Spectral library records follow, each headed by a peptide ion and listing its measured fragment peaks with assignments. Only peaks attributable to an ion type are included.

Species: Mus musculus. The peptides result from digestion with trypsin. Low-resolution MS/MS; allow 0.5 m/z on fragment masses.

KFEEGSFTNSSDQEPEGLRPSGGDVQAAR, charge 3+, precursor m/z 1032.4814
mz:120.16 int:26 = immonium F
mz:175.15 int:35 = y1
mz:405.21 int:16 = b3
mz:544.38 int:58 = y5
mz:545.36 int:13 = y5 isotope
mz:591.33 int:10 = b5
mz:642.35 int:59 = y13++ or y6-NH3
mz:650.36 int:10 = a6
mz:678.20 int:14 = b6
mz:755.53 int:97 = y15++
mz:820.20 int:20 = y16++
mz:884.17 int:100 = y17++
mz:957.50 int:40 = y10
mz:1026.72 int:19 = prec-H2O+++
mz:1028.68 int:19 = y20++
mz:1085.73 int:20 = y21++
mz:1127.54 int:15 = b10
mz:1136.36 int:14 = y22++
mz:1281.75 int:10 = y25++
Match confidence: 99%

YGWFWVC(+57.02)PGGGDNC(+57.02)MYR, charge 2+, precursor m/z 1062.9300
mz:120.02 int:26 = immonium F
mz:158.23 int:14 = y1-NH3
mz:159.05 int:99 = immonium W
mz:174.98 int:45 = y1
mz:338.22 int:16 = y2
mz:407.29 int:40 = b3
mz:408.18 int:15 = b3 isotope
mz:554.29 int:17 = b4
mz:563.77 int:21 = y10++
mz:740.37 int:25 = b5
mz:743.31 int:65 = y5
mz:744.28 int:20 = y5 isotope
mz:839.54 int:24 = b6
mz:972.49 int:13 = y8
mz:1029.47 int:19 = y9
mz:1126.38 int:100 = y10
mz:1127.40 int:59 = y10 isotope
mz:1286.52 int:53 = y11
mz:1287.60 int:33 = y11 isotope
mz:1385.58 int:20 = y12
Match confidence: 99%

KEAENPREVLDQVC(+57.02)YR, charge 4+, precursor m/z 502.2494
mz:136.08 int:21 = immonium Y
mz:175.12 int:34 = y1
mz:338.15 int:22 = y2
mz:458.31 int:19 = b4
mz:477.89 int:39 = b8++
mz:498.26 int:100 = y3
mz:499.23 int:26 = y3 isotope
mz:583.99 int:26 = b10++ or y14+++
mz:597.39 int:35 = y4
mz:598.35 int:14 = y4 isotope
mz:641.29 int:32 = b11++
mz:705.32 int:14 = b12++
Match confidence: 99%